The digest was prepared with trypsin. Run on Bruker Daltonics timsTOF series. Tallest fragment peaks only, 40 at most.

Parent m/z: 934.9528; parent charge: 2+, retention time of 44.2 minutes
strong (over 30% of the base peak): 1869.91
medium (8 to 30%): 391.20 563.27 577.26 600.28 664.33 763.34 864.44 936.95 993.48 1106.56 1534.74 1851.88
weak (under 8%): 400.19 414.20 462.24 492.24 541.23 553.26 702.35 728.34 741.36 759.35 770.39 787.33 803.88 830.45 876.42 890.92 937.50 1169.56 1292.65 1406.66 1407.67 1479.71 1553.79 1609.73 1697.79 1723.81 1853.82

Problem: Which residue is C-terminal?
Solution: R = arginine.

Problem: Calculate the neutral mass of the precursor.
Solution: 1867.891 Da; that is (m/z − 1.00728) times 2.

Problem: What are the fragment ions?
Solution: 391.20 -> b3 | 462.24 -> b4 | 492.24 -> y4 | 563.27 -> y5 | 577.26 -> b5 | 664.33 -> y6 | 763.34 -> b6 | 864.44 -> y8 | 876.42 -> b7 | 993.48 -> y9 | 1106.56 -> y10 | 1292.65 -> y11 | 1407.67 -> y12

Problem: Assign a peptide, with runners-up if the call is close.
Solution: YINADWIESLTATSER
Estimated confidence: 99%